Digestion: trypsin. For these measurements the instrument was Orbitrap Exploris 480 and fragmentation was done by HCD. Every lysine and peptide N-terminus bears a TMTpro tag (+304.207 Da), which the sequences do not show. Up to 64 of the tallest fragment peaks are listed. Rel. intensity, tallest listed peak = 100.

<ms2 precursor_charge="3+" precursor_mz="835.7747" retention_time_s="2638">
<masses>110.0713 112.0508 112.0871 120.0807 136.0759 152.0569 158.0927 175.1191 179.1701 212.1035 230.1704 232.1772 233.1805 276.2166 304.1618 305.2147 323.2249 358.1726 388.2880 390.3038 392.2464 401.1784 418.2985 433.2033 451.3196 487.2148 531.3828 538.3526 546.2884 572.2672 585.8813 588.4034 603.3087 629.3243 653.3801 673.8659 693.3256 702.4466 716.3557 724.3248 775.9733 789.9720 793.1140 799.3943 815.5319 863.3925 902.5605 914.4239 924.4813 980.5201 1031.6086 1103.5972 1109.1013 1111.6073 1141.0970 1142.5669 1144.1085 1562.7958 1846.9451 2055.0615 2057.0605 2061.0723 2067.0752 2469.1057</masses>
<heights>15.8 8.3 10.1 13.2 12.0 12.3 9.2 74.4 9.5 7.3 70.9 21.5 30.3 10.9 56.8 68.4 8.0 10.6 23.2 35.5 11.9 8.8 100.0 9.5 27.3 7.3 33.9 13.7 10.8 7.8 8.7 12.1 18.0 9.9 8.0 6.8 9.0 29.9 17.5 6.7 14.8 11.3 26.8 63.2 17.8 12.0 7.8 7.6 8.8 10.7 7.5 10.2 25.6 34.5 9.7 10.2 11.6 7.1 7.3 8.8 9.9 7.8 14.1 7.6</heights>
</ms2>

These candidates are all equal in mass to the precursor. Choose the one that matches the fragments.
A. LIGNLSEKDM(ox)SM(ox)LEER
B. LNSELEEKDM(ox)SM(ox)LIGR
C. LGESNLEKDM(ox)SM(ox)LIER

(A)

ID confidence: 99%
Peak labels: b1 (418.2985) | y1 (175.1191) | cleaved tag (305.2147) | y2 (304.1618) | a1 (390.3038) | b2 (531.3828) | b4 (702.4466) | b5 (815.5319) | y6-64 (716.3557) | b3 (588.4034) | y7-64 (863.3925) | b9^2+ (789.9720) | y4 (546.2884) | b12^2+ (980.5201) | imm R-17 (112.0871) | y5-64 (629.3243) | y3 (433.2033) | y1-17 (158.0927) | y5 (693.3256) | b6 (902.5605) | b7 (1031.6086)